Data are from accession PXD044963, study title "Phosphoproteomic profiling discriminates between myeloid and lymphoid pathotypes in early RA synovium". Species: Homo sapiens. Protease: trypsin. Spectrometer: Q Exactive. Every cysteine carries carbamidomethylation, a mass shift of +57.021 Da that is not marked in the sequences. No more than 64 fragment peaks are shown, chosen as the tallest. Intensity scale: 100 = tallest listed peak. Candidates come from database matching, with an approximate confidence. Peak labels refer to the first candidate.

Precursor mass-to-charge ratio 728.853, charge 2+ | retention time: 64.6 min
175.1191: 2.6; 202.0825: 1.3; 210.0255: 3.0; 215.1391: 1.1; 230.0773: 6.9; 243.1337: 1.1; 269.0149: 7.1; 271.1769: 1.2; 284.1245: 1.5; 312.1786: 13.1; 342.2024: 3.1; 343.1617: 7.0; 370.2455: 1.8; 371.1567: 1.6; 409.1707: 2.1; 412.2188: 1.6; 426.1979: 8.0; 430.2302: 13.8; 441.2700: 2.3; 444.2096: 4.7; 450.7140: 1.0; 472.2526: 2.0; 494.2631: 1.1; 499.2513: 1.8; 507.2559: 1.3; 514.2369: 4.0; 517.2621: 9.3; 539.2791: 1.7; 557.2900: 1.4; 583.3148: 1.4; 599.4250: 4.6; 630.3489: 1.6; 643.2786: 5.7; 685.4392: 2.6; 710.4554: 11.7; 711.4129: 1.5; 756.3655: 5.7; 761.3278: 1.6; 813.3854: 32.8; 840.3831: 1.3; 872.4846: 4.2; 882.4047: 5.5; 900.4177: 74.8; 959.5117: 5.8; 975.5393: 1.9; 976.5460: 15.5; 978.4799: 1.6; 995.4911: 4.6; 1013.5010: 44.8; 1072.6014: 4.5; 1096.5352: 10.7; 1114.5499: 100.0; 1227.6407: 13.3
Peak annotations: 175.1191 y1 +R | 312.1786 y2 +H | 514.2369 y4 +SD | 643.2786 y5 +E | 756.3655 y6 +L | 813.3854 y7 +G | 900.4177 y8 +S | 450.7140 y8 2+ | 1013.5010 y9 +L | 507.2559 y9 2+ | 1114.5499 y10 +T | 1227.6407 y11 +I | 230.0773 b2 +ND | 343.1617 b3 +I | 444.2096 b4 +T | 557.2900 b5 +L | 882.4047 y8-H2O | 995.4911 y9-H2O | 1096.5352 y10-H2O | 426.1979 b4-H2O | 539.2791 b5-H2O | 202.0825 a2 | 215.1391 internal IT | 243.1337 internal LE
Assignment: NDITLSGLESDHR (prob. 99%)
PTMs: none | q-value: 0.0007 | Protein: Tenascin-X (TNXB, P22105) | Order not shown by the fragments: N1-D2, S10-D11